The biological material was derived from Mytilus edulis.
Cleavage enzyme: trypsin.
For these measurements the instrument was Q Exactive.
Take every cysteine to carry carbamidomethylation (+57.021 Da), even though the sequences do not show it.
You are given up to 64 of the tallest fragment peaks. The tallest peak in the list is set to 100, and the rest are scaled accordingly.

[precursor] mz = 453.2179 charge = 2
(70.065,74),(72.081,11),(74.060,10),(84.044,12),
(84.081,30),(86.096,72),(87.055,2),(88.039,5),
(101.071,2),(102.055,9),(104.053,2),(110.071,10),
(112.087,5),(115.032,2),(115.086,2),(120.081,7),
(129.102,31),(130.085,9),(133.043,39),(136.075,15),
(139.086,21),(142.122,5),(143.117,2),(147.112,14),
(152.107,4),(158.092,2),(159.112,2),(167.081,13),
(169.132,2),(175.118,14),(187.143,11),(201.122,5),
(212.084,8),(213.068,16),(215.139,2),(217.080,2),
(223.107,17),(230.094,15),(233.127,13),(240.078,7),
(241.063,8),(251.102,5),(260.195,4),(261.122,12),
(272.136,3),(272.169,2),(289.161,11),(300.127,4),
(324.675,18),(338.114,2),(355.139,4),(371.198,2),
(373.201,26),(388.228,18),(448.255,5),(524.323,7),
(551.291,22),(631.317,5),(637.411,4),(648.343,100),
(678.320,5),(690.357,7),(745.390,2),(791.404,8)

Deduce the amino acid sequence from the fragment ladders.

A neutral mass of 904.421 Da follows from the precursor at m/z 453.2179 with charge 2+.

y ladder (C-terminus first), start = water + proton (19.018):
y1 175.118: +156.100 = R
y? 289.161: +114.043 = perhaps N, or G + G
y? 388.228: +99.067 = V
y? 551.291: +163.063 = Y
y? 648.343: +97.052 = P
y? 745.390: +97.047 = P
Last y ion to MH+: 160.04 = C(+57.02)

Result: CPPYV[114.043]R, incomplete where a mass is shown.

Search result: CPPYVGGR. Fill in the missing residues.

GG weighs 114.043, for the gap of 114.043.
Whole peptide: calculated 904.423 Da, measured 904.421.

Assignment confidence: 99%
Matched peaks: 175.118 y1, 289.161 y3, 388.228 y4, 551.291 y5, 648.343 y6, 324.675 y6++, 745.390 y7, 373.201 y7++, 355.139 b3, 158.092 y1-NH3, 272.136 y3-NH3, 371.198 y4-NH3, 631.317 y6-NH3, 240.078 b2-H2O, 133.043 a1, 230.094 a2, 233.127 internal-PY-CO, 261.122 internal-PY, 70.065 imm P, 72.081 imm V, 112.087 imm R-NH3, 136.075 imm Y